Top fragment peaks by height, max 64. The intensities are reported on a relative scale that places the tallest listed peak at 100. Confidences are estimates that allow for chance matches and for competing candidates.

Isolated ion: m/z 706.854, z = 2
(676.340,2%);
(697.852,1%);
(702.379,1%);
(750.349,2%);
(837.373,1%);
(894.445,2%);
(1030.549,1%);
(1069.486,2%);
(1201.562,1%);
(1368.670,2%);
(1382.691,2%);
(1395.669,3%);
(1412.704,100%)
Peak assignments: none
Interpretation: no reliable match

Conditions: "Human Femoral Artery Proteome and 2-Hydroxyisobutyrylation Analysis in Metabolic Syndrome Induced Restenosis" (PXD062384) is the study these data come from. The biological material was derived from Homo sapiens. Digestion protease: trypsin. Acquisition was done on timsTOF Pro. The peak lists were processed by MaxQuant, which moves fragments of known charge to their 1+ m/z.